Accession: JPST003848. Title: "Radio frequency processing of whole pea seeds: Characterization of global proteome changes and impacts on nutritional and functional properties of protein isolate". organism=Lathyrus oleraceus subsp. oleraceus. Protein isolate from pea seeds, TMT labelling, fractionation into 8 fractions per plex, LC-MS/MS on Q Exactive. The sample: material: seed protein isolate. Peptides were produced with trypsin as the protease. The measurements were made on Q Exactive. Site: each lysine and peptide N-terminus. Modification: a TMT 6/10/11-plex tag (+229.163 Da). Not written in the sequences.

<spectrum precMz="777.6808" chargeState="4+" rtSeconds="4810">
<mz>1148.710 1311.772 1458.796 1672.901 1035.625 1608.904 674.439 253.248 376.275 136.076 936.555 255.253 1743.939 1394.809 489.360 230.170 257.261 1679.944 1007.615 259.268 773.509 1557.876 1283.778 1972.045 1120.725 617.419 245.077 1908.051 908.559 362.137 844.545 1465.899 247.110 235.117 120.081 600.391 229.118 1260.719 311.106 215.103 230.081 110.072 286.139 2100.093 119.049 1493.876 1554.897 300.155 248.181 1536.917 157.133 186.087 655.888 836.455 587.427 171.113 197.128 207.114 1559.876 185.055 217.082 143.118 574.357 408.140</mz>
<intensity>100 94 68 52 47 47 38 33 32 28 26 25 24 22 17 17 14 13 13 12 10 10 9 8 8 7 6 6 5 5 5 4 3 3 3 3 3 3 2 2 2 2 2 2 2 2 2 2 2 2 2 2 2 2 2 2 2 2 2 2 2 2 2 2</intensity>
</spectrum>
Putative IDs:
  KGYEVIYM(+15.99)VDAIDEYAVGQLK (0.50)
  KGYEVLYM(+15.99)VDAIDEYAVGQLK (0.50)
Neutral mass: 3106.694 Da
Fragment matches (best match): 136.08: imm(Y), 143.12: int AV-CO, 171.11: int AV, 186.09: int GQ, 215.10: int VD, 217.08: int DE-CO, 229.12: int EV, 230.17: tag ion, 245.08: int DE, 247.11: int M(+15.99)V, 286.14: int VDA, 300.16: int DAI, 311.11: int YM(+15.99), 362.14: int M(+15.99)VD, 376.28: y(1), 408.14: int DEY, 489.36: y(2), 587.43: b(1), 600.39: y(3)-NH3, 617.42: y(3), 674.44: y(4), 773.51: y(5), 844.55: y(6), 908.56: a(4), 936.56: b(4), 1007.62: y(7), 1035.63: b(5), 1148.71: b(6), 1283.78: a(7), 1311.77: b(7), 1394.81: b(8)-CH4SO, 1458.80: b(8), 1493.88: b(9)-CH4SO, 1557.88: b(9), 1608.90: b(10)-CH4SO, 1672.90: b(10), 1679.94: b(11)-CH4SO, 1743.94: b(11), 1908.05: b(13)-CH4SO, 1972.05: b(13)